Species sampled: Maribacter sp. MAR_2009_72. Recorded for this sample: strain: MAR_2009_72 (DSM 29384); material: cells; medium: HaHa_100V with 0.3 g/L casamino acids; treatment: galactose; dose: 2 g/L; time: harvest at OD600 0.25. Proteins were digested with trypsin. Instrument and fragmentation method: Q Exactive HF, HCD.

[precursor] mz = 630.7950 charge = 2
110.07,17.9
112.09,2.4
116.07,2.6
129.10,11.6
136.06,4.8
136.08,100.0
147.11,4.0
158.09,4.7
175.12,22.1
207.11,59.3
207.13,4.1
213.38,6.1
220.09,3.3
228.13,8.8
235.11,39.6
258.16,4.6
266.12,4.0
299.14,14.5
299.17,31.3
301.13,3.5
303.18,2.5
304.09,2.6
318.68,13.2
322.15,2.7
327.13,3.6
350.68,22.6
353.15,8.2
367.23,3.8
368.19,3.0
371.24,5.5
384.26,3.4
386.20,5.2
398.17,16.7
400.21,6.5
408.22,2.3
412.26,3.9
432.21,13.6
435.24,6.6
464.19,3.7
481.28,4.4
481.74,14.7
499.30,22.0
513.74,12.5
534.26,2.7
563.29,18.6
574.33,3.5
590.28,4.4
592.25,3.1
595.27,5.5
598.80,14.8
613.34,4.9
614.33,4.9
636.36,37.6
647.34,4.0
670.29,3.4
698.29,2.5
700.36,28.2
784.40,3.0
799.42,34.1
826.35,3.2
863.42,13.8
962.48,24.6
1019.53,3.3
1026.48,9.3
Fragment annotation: H immonium 110.07, R-NH3 immonium 112.09, Y immonium 136.08, y1-NH3 158.09, y1 175.12, a2 207.11, b2 235.11, y2-CH4SO 258.16, internal HQ 266.12, internal YY-CO 299.14, internal YH 301.13, y5-CH4SO++ 318.68, y2 322.15, internal YY 327.13, y5++ 350.68, y3-CH4SO 371.24, b3 398.17, y6-CH4SO++ 400.21, y6++ 432.21, y3 435.24, internal YYH 464.19, y7-CH4SO++ 481.74, y4-CH4SO 499.30, y7++ 513.74, y4 563.29, internal YYHQ 592.25, y8++ 595.27, p-CH4SO++ 598.80, y5-CH4SO 636.36, b5 698.29, y5 700.36, y6-CH4SO 799.42, b6 826.35, y6 863.42, y7-CH4SO 962.48, y7 1026.48
Possible sequences:
#1 AYYYHQLM[Oxidation]R, probability 0.99
Modifications: oxidation on M8
Molecular formula: C58H81N15O15S
Monoisotopic mass: 1259.5757 Da
Explained intensity: 80%
Cleavages seen: 8 of 8
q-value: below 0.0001
Neutral mass: 1259.575 Da